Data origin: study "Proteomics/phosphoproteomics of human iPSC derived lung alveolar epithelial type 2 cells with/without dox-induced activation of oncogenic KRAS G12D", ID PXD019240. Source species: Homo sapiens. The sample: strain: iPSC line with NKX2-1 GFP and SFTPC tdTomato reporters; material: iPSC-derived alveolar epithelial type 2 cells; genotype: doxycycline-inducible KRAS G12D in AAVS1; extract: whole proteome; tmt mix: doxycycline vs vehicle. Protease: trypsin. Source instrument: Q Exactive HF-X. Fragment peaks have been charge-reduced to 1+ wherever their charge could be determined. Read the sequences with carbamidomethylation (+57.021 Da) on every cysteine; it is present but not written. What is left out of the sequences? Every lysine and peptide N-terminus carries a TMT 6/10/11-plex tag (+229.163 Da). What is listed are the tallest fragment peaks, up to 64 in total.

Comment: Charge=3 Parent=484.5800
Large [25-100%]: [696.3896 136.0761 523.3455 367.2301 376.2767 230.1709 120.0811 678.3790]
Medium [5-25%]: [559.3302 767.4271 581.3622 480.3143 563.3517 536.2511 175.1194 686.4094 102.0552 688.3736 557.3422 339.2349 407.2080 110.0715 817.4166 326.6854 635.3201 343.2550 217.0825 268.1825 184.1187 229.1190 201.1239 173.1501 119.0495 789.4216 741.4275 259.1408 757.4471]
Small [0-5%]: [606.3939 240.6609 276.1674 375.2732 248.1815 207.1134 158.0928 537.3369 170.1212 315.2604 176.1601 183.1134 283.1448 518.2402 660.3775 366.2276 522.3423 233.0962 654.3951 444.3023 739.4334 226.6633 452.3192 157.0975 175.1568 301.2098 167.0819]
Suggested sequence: LTDEEVEMTR (prob. 90%)
Molecular formula: C57[13C]4H103N14[15N]O23S
Calculated mass: 1450.7176 Da
Mass error: +0.4 ppm
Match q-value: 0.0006
Source protein: Mitochondrial-processing peptidase subunit alpha (PMPCA, Q10713)
Observed mass: 1450.718 Da
Residues whose order the peaks leave open: none
Fragment ions: 175.1194 y(1), 276.1674 y(2), 407.2080 y(3), 536.2511 y(4), 635.3201 y(5), 343.2550 b(1), 444.3023 b(2), 559.3302 b(3), 688.3736 b(4), 817.4166 b(5), 158.0928 y(1)-NH3, 259.1408 y(2)-NH3, 518.2402 y(4)-H2O, 315.2604 a(1), 660.3775 a(4), 789.4216 a(5), 102.0552 E immonium, 230.1709 tag ion